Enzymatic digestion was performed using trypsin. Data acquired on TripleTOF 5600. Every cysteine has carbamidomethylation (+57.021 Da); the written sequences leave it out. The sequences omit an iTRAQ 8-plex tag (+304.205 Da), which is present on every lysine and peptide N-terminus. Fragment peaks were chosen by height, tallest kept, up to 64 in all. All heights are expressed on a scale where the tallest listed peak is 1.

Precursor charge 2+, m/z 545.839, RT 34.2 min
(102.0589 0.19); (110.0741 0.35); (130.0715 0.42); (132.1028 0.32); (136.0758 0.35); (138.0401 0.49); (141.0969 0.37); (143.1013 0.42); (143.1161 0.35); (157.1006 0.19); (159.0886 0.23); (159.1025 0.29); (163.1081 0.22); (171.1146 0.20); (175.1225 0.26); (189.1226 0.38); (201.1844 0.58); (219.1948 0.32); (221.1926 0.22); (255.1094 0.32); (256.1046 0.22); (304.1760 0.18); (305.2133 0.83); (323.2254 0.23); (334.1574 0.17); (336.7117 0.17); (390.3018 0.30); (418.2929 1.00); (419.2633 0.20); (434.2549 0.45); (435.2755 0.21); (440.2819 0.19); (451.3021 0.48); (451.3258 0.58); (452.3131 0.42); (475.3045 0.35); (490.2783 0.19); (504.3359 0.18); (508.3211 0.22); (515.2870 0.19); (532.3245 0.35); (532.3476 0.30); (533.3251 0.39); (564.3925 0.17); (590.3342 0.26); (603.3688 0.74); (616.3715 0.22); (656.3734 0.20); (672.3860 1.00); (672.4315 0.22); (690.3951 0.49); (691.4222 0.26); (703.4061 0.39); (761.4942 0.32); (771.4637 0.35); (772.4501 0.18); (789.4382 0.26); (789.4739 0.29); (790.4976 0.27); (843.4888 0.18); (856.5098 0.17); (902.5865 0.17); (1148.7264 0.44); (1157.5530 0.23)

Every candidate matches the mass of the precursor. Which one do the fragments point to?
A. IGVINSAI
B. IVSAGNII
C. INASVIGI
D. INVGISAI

Best fit: C

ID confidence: near certain
Peaks accounted for: b1 = 418.2929, b4-H2O = 672.3860, cleaved tag = 305.2133, b3 = 603.3688, b4 = 690.3951, y2 = 189.1226, b5-H2O = 771.4637, y1 = 132.1028, a1 = 390.3018, b2 = 532.3476, b5 = 789.4739, y7-NH3 = 656.3734, a2 = 504.3359, b5-NH3 = 772.4501